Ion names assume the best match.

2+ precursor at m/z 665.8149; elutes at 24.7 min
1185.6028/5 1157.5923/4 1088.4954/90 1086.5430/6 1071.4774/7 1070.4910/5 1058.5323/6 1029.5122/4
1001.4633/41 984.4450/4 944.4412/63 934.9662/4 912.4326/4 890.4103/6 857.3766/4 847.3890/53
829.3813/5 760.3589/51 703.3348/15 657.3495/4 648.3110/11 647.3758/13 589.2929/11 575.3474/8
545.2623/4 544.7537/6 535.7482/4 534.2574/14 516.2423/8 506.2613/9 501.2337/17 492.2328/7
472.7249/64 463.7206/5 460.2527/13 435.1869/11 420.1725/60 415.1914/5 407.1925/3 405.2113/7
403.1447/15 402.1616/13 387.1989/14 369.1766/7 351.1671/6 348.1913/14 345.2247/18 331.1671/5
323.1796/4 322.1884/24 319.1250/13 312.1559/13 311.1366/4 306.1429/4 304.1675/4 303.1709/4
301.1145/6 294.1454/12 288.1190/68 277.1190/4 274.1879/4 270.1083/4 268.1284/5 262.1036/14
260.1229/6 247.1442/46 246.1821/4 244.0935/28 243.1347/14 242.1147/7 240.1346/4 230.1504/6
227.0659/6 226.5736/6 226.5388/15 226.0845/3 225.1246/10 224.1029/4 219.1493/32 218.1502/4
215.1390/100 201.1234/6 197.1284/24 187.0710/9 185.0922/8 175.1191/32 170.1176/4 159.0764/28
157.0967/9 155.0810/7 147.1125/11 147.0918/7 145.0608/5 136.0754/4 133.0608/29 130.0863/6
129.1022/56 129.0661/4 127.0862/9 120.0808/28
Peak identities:
- y1, 175.1191
- y2, 274.1879
- y3, 345.2247
- y4, 460.2527
- y5, 589.2929
- y6, 703.3348
- y7, 760.3589
- y8, 847.3890
- y9, 944.4412
- y9++, 472.7249
- y10, 1001.4633
- y10++, 501.2337
- y11, 1088.4954
- y11++, 544.7537
- b2, 243.1347
- y8-H2O, 829.3813
- y8-H2O++, 415.1914
- y9-H2O++, 463.7206
- y10-NH3, 984.4450
- y10-H2O++, 492.2328
- y11-H2O, 1070.4910
- y11-NH3, 1071.4774
- y11-H2O++, 535.7482
- b2-H2O, 225.1246
- b3-H2O, 312.1559
- b4-H2O, 369.1766
- a2, 215.1390
- int GP-CO, 127.0862
- int SG, 145.0608
- int GP, 155.0810
- int PS-CO, 157.0967
- int DA-CO, 159.0764
- int PS, 185.0922
- int DA, 187.0710
- int IS, 201.1234
- int SGP-H2O, 224.1029
- int SGP, 242.1147
- int NE, 244.0935
- int GNE, 301.1145
Peptide matches:
- EISGPSGNEDAVR (prob. 99%)
Mass error: -0.6 ppm
Share of listed intensity explained: 52%
Cleavages seen: 11 of 12
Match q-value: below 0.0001
Protein: Peptidase family protein (Ferpe_1344, H9UD28)
Residues: 10-22
Termini: one end was not made by the enzyme

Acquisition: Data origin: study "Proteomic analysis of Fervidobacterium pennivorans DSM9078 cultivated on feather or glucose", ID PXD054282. Organism(s): Fervidobacterium pennivorans DSM 9078. Experimental condition: strain: DSM 9078; genome: CP003260. Digestion was done with trypsin. Instrument of acquisition: Orbitrap Exploris 480.